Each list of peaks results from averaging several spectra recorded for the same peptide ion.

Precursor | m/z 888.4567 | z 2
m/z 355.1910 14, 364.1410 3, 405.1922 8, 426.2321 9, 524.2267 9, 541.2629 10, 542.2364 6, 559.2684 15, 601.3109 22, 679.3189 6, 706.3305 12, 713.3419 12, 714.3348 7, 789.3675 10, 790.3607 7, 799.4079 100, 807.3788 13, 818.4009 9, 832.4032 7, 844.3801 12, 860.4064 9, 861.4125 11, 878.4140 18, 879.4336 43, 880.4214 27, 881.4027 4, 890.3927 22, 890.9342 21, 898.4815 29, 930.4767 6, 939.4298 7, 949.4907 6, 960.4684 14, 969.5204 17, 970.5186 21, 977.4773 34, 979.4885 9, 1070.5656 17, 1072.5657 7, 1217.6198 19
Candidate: QLTSEFTAVPTPVEEK
Estimated probability: 90%
Alternative assignments: n/a
Molecular formula: C79H126N18O28; Intensity explained: 65%; Bonds covered: 7 of 15; Order not shown by the fragments: Q1-E5, P10-T11, P12-V13, E14-K16
Ion assignments: 364.14 int(SEF) | 405.19 y3 | 541.26 b5-H2O | 542.24 b5-NH3 | 559.27 b5 | 601.31 y5 | 706.33 b6 | 789.37 b7-H2O | 790.36 b7-NH3 | 799.41 y7 | 807.38 b7 | 860.41 b8-H2O | 878.41 b8 | 879.43 prec-H2O^2 | 898.48 y8 | 949.49 a9 | 960.47 b9-NH3 | 969.52 y9 | 977.48 b9 | 1070.57 y10 | 1217.62 y11

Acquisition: In terms of species, the sample is from Zea mays. The spectra were recorded with CID fragmentation.